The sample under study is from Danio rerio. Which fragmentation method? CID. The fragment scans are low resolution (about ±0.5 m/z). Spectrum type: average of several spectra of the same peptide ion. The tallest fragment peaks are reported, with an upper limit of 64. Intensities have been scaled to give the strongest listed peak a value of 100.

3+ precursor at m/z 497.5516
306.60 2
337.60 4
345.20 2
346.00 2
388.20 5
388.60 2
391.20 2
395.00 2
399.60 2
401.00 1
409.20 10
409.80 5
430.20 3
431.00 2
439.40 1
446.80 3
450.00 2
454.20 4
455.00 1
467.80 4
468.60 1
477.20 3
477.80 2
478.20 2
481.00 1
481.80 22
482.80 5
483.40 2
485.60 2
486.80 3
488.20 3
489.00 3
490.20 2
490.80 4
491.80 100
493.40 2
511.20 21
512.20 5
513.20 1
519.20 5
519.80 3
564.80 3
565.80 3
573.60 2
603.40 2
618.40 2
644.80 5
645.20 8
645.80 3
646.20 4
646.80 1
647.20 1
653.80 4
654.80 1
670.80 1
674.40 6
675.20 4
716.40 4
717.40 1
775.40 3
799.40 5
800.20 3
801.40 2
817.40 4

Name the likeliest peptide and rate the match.
ALC(cam)GDQATYGFC(cam)K
Assignment confidence: 0.99

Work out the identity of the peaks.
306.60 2 none
337.60 4 none
345.20 2 none
346.00 2 none
388.20 5 none
388.60 2 none
391.20 2 none
395.00 2 none
399.60 2 none
401.00 1 none
409.20 10 b8²⁺
409.80 5 none
430.20 3 none
431.00 2 none
439.40 1 none
446.80 3 none
450.00 2 none
454.20 4 y3
455.00 1 none
467.80 4 none
468.60 1 none
477.20 3 none
477.80 2 none
478.20 2 none
481.00 1 none
481.80 22 b9-H2O²⁺
482.80 5 none
483.40 2 none
485.60 2 none
486.80 3 none
488.20 3 none
489.00 3 none
490.20 2 none
490.80 4 none
491.80 100 prec-H2O³⁺
493.40 2 none
511.20 21 y4
512.20 5 y4 M+1
513.20 1 none
519.20 5 none
519.80 3 none
564.80 3 none
565.80 3 none
573.60 2 none
603.40 2 none
618.40 2 none
644.80 5 none
645.20 8 none
645.80 3 none
646.20 4 none
646.80 1 none
647.20 1 none
653.80 4 none
654.80 1 none
670.80 1 none
674.40 6 y5
675.20 4 none
716.40 4 b7
717.40 1 b7 M+1
775.40 3 y6
799.40 5 none
800.20 3 none
801.40 2 none
817.40 4 b8